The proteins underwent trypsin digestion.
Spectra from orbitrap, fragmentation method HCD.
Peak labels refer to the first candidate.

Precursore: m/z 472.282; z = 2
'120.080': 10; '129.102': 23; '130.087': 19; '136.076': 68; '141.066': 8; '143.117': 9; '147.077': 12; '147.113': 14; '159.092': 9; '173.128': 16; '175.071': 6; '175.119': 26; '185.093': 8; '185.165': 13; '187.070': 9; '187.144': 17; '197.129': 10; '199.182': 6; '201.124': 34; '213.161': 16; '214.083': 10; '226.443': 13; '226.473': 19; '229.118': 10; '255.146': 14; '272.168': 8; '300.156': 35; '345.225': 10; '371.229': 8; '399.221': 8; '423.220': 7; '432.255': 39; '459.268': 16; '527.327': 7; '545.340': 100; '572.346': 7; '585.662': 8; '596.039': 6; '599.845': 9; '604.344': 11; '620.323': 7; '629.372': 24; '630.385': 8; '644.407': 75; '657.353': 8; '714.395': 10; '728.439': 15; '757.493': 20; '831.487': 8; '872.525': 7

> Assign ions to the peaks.
y1 at 175.12, b2 at 187.07, b3 at 300.16, y3 at 345.23, a4 at 371.23, b4 at 399.22, y4 at 432.26, y5-H2O at 527.33, y5 at 545.34, y6 at 644.41, y7 at 757.49, y8 at 872.53

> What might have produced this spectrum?
#1 ADIVLSGLR, probability 99%

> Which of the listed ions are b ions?
b2, b3 and b4.

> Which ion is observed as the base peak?
The peak at m/z 545.340 comes from y5, that is, the last 5 residues (LSGLR), charge 1+.

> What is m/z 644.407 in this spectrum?
The signal at m/z 644.407 corresponds to y6, namely the last 6 residues (VLSGLR), charge 1+.

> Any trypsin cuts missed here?
Missed cleavages: none.